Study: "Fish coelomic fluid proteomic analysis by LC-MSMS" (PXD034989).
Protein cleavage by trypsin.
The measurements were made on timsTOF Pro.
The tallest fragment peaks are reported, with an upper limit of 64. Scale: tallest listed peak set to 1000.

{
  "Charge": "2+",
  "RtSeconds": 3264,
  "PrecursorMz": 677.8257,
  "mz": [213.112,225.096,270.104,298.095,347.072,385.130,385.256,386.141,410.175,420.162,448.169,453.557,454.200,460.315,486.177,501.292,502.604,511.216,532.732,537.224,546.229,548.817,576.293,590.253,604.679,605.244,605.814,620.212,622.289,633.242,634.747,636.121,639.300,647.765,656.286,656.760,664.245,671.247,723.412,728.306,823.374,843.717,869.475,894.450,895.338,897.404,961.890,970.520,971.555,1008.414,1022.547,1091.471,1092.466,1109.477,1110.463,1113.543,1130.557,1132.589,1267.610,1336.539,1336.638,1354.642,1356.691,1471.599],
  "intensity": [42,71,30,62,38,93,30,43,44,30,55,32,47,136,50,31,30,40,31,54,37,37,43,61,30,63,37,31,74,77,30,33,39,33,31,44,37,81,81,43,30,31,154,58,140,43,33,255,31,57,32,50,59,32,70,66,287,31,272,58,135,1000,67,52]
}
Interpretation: SHC(+57.02)TFFDLTVK
Estimated probability: 99%
Calculated mass: 1353.6387 Da
Precursor error: -1.4 ppm
Share of listed intensity explained: 59%
Stretches of unproven order: F6-D7, V10-K11
Fragment assignments: {"460.32": "y4", "869.48": "y7 +FFD", "970.52": "y8 +T", "1130.56": "y9 +C(+57.02)", "1267.61": "y10 +H", "225.10": "b2 +SH", "385.13": "b3 +C(+57.02)", "486.18": "b4 +T", "633.24": "b5 +F", "895.34": "b7 +FD", "448.17": "b7²⁺", "1008.41": "b8 +L", "1109.48": "b9 +T", "1113.54": "y9-NH3", "1091.47": "b9-H2O", "546.23": "b9-H2O²⁺", "1354.64": "parent", "511.22": "int. TFFD", "1092.47": "b9-H2O isotope"}